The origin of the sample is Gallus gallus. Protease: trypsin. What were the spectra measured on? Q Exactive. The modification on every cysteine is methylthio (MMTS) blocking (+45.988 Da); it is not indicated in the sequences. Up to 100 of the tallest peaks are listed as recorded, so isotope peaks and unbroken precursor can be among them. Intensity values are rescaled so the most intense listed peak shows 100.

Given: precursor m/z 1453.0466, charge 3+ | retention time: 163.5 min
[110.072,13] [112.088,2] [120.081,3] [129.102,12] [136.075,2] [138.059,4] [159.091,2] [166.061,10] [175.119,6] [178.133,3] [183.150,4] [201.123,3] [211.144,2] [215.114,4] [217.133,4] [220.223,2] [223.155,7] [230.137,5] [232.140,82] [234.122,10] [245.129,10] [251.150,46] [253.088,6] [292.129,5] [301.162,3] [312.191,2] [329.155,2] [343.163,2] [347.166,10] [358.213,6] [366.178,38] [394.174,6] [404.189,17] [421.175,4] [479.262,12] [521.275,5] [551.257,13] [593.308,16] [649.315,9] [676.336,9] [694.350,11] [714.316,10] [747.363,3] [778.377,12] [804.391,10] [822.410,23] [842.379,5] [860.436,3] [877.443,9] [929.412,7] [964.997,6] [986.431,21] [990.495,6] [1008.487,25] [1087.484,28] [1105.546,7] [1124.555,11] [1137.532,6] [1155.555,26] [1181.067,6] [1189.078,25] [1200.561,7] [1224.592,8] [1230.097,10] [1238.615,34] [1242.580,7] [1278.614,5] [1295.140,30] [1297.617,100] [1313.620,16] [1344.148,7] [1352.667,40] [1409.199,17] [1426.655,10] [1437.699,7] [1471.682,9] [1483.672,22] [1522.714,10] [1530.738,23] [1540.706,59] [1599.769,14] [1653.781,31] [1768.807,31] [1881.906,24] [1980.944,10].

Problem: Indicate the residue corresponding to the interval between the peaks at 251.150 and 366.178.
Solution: The spacing of 115.028 matches aspartate (D), whose residue mass is 115.027.

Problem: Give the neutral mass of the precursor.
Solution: Multiplying (m/z − 1.00728) by 3 gives a neutral mass of 4356.118 Da.

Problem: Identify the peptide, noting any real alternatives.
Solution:
1) LHDLNTQWFSAGTKPFIYQEVIDLGGEPITGSQYFGN(deam)GR | 99%

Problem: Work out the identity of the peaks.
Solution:
| m/z | ion |
|---|---|
| 110.072 | imm H |
| 112.088 | imm R-NH3 |
| 120.081 | imm F |
| 136.075 | imm Y |
| 159.091 | imm W |
| 175.119 | y1 |
| 183.150 | int(PI-CO) |
| 211.144 | int(PI) |
| 215.114 | y2-NH3 |
| 217.133 | int(PF-CO) |
| 223.155 | a2 |
| 232.140 | y2 |
| 245.129 | int(PF) |
| 251.150 | b2 |
| 292.129 | int(YQ) |
| 312.191 | int(PIT) |
| 329.155 | y3-H2O |
| 343.163 | int(DLN) |
| 347.166 | y3 |
| 358.213 | int(PFI) |
| 366.178 | b3 |
| 404.189 | y4 |
| 479.262 | b4 |
| 521.275 | int(PFIY) |
| 551.257 | y5 |
| 593.308 | b5 |
| 649.315 | y12++ |
| 676.336 | b6-H2O |
| 694.350 | b6 |
| 714.316 | y6 |
| 778.377 | int(PFIYQE) |
| 804.391 | b7-H2O |
| 822.410 | b7 |
| 842.379 | y7 |
| 929.412 | y8 |
| 986.431 | y9 |
| 990.495 | b8-H2O |
| 1008.487 | b8 |
| 1087.484 | y10 |
| 1124.555 | b19++ |
| 1137.532 | b9-H2O |
| 1155.555 | b9 |
| 1189.078 | b20++ |
| 1200.561 | y11 |
| 1224.592 | b10-H2O |
| 1230.097 | b21-NH3++ |
| 1238.615 | b21++ |
| 1242.580 | b10 |
| 1295.140 | b22++ |
| 1297.617 | y12 |
| 1313.620 | b11 |
| 1344.148 | b23-NH3++ |
| 1352.667 | b23++ |
| 1409.199 | b24++ |
| 1426.655 | y13 |
| 1437.699 | b25++ |
| 1471.682 | b13 |
| 1483.672 | y14 |
| 1522.714 | y15-H2O |
| 1530.738 | b27++ |
| 1540.706 | y15 |
| 1599.769 | b14 |
| 1653.781 | y16 |
| 1768.807 | y17 |
| 1881.906 | y18 |
| 1980.944 | y19 |

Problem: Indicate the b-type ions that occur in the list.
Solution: b2, b3, b4, b5, b6, b7, b8, b9, b10, b11, b13, b14, b19, b20, b21, b22, b23, b24, b25 and b27.

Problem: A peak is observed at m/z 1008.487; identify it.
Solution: The annotation at m/z 1008.487 is b8, which stands for the first 8 residues (LHDLNTQW), charge 1+.

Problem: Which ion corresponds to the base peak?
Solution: m/z 1297.617, ion y12, the last 12 residues (PITGSQYFGNGR), charge 1+.